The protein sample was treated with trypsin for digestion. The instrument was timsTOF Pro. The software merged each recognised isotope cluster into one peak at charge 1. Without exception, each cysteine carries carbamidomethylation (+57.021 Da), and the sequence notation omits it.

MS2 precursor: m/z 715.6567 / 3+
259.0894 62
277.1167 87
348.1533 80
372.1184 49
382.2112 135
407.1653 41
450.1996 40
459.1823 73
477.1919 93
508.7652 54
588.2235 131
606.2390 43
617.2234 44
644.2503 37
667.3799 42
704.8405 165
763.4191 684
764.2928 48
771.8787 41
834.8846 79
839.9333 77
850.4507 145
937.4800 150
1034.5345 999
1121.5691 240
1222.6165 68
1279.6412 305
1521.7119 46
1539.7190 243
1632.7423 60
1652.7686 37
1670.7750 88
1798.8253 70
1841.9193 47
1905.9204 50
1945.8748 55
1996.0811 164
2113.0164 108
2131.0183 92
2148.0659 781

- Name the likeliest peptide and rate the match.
  EAFEEMEGTSPSSPPHSVAR
Estimated confidence: 0.99
Could also be: none close

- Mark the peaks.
  763.4191 [y(7)], 382.2112 [y(7)++], 850.4507 [y(8)], 937.4800 [y(9)], 1034.5345 [y(10)], 1121.5691 [y(11)], 1222.6165 [y(12)], 1279.6412 [y(13)], 704.8405 [y(14)++], 1539.7190 [y(15)], 834.8846 [y(16)++], 348.1533 [b(3)], 477.1919 [b(4)], 606.2390 [b(5)], 508.7652 [y(10)-H2O++], 1521.7119 [y(15)-H2O], 459.1823 [b(4)-H2O], 588.2235 [b(5)-H2O], 259.0894 [internal EE], 277.1167 [internal FE]

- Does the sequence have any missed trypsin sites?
  No.

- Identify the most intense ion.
  m/z 1034.5345 is labelled y(10), which refers to the last 10 residues (PSSPPHSVAR), charge 1+.